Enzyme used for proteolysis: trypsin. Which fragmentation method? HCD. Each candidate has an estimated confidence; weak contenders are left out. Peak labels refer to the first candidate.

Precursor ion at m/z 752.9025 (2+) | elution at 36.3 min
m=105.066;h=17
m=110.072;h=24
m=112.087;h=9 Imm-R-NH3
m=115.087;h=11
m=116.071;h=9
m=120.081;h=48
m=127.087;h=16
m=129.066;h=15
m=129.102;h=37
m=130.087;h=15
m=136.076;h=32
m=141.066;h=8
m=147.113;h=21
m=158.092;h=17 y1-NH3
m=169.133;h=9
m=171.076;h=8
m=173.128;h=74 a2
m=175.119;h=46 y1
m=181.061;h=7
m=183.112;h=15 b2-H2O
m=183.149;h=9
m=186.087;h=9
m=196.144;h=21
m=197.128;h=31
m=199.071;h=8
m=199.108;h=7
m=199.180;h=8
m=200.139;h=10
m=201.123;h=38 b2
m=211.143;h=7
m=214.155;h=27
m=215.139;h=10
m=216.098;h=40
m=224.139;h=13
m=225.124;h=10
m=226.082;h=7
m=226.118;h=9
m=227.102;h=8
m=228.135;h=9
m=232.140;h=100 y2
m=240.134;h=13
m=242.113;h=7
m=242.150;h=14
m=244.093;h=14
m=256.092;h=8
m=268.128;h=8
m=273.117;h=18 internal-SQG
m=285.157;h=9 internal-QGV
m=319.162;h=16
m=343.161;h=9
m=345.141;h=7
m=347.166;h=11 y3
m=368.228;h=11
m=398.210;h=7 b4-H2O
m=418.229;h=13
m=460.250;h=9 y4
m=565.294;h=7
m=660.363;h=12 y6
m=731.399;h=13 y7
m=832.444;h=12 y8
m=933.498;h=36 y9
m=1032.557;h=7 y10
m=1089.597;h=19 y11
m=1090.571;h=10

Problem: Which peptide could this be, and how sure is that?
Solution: SLSQGVTTASIIDGR
Probability correct: 0.99

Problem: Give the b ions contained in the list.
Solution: b2.